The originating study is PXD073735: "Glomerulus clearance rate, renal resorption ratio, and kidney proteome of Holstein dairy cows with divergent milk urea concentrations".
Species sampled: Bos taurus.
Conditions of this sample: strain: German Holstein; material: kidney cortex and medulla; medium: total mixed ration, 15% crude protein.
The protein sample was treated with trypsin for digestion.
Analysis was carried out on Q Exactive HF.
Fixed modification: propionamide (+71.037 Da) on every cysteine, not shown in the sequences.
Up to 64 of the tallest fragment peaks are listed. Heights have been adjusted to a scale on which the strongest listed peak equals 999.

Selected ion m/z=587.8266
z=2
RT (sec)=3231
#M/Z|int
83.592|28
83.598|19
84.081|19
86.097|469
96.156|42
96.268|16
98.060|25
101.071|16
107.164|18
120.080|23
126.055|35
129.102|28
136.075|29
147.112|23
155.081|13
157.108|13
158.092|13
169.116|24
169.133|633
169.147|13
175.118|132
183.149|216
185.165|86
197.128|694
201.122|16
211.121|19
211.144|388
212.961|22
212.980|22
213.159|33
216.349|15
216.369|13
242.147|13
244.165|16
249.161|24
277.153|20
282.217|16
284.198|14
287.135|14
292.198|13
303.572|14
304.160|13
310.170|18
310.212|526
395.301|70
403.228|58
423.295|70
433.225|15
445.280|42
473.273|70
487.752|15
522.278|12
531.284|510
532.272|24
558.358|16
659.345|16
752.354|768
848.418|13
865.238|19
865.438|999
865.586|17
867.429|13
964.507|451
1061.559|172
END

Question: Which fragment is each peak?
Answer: 175.12 is y_1 +R, 304.16 is y_2 +E, 403.23 is y_3 +V, 532.27 is y_4 +E, 752.35 is y_6 +YG, 865.44 is y_7 +L, 433.23 is y_7²⁺, 964.51 is y_8 +V, 1061.56 is y_9 +P, 531.28 is y_9²⁺, 211.14 is b_2 +IP, 310.21 is b_3 +V, 423.30 is b_4 +L, 157.11 is y_1-H2O, 158.09 is y_1-NH3, 287.14 is y_2-NH3, 848.42 is y_7-NH3, 522.28 is y_9-H2O²⁺, 292.20 is b_3-H2O, 183.15 is a_2, 282.22 is a_3, 395.30 is a_4, 169.13 is int PV-CO, 185.17 is int VL-CO, 197.13 is int PV, 213.16 is int VL, 249.16 is int LY-CO, 277.15 is int LY, 473.27 is int PVLY, 86.10 is Imm-L/I, 136.08 is Imm-Y

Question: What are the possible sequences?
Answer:
* IPVLYGEVER, probability 99%